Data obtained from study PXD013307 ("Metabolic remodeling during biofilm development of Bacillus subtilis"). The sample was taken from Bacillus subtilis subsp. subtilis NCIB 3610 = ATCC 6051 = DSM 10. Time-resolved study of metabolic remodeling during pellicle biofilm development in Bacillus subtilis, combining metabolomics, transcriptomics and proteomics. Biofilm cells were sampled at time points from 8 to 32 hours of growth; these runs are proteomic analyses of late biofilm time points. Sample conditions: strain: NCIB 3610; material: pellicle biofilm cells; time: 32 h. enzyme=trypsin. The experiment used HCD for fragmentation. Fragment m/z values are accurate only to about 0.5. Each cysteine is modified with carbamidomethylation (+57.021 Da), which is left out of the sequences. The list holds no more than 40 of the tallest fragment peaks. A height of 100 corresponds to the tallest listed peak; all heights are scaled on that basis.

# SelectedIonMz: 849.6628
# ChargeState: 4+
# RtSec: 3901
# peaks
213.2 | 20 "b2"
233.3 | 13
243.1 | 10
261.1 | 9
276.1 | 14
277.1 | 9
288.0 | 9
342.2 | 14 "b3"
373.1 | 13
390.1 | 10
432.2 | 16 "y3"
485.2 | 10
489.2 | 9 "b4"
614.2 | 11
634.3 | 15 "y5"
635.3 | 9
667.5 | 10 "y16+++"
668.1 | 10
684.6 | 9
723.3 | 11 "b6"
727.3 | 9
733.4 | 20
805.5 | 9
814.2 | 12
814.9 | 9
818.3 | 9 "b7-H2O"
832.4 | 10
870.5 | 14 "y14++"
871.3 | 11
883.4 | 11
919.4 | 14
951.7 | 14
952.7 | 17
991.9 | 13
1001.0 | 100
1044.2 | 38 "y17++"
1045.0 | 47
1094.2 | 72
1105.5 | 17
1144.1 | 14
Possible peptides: {"VLEFFSIDCVVSPYIEEYTGHLYSDTRR": "highly likely"}
Calculated mass: 3394.6180 Da
Error: +1.2 ppm
Explained intensity: 23%
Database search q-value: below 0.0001
From protein: SPbeta prophage-derived glycosyltransferase SunS (sunS, O31986)
Protein positions: 155-182
Protein's organism: Bacillus subtilis
Residues whose order the peaks leave open: V1-L2, F5-S6, I7-V11, P13-Y14, I15-Y23, S24-D25, T26-R28